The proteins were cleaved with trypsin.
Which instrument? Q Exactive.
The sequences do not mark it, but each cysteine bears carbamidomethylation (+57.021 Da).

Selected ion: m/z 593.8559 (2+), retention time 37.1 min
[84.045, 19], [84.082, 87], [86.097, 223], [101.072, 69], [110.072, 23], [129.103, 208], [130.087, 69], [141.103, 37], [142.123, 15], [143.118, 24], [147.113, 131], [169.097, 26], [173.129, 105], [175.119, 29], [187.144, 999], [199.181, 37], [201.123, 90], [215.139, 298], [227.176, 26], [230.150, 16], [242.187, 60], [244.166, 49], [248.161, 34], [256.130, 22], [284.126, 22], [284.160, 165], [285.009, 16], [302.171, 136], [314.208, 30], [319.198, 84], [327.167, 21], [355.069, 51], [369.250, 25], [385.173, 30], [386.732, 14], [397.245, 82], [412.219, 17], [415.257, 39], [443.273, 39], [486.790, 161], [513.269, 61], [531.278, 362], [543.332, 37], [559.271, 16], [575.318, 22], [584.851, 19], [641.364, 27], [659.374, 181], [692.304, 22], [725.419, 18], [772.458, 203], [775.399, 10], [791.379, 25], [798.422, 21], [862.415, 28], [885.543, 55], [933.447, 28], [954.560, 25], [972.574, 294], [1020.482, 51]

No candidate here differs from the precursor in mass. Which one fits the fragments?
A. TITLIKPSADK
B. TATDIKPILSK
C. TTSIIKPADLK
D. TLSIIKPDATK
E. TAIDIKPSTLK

Candidate D: TLSIIKPDATK.

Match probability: 0.99
Fragment matches: 84.08 is imm K-NH3; 86.10 is imm L/I; 129.10 is y1-H2O; 130.09 is y1-NH3; 147.11 is y1; 173.13 is LS-CO internal; 187.14 is a2; 199.18 is II-CO internal; 201.12 is LS internal; 215.14 is b2; 227.18 is II internal; 230.15 is y2-H2O; 242.19 is IK internal; 248.16 is y2; 284.13 is PDA internal; 284.16 is b3-H2O; 302.17 is b3; 314.21 is LSI internal; 319.20 is y3; 385.17 is PDAT internal; 386.73 is y7++; 397.25 is b4-H2O; 412.22 is KPDA internal; 415.26 is b4; 443.27 is y8++; 486.79 is y9++; 513.27 is y5-H2O; 531.28 is y5; 543.33 is y10++; 584.85 is precursor-H2O++; 641.36 is y6-H2O; 659.37 is y6; 772.46 is y7; 885.54 is y8; 954.56 is y9-H2O; 972.57 is y9